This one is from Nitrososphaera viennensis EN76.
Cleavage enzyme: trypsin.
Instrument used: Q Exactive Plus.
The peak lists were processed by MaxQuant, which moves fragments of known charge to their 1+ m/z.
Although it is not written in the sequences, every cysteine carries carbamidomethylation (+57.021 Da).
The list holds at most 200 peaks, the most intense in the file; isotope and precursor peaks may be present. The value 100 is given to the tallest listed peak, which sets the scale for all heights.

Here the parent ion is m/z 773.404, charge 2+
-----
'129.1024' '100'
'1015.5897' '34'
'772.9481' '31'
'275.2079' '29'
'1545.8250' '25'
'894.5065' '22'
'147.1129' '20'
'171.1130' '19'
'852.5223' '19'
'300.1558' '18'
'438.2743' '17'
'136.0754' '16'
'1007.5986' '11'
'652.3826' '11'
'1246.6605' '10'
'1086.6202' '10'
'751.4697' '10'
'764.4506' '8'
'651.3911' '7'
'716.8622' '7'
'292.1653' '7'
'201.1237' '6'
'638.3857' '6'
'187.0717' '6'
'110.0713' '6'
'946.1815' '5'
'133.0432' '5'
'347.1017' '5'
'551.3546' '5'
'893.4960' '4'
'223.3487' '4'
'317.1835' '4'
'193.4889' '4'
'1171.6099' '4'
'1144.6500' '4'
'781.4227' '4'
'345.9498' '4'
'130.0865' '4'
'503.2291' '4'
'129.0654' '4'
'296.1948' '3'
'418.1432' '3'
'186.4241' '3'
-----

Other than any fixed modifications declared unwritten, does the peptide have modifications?
None.

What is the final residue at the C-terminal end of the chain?
Lysine (K)

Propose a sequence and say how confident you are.
LGECAYTLSLYKK
P(correct): 0.99
Close rivals: none

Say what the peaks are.
129.1024 y1-H2O, 130.0865 y1-NH3, 133.0432 imm C(cam), 136.0754 imm Y, 147.1129 y1, 171.1130 b2, 187.0717 int(GE), 201.1237 int(LS), 275.2079 y2, 292.1653 int(YK), 300.1558 b3, 347.1017 int(GEC), 438.2743 y3, 551.3546 y4, 638.3857 y5, 716.8622 y12++, 751.4697 y6, 852.5223 y7, 1015.5897 y8, 1086.6202 y9, 1246.6605 y10

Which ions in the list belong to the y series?
y1, y2, y3, y4, y5, y6, y7, y8, y9, y10 and y12.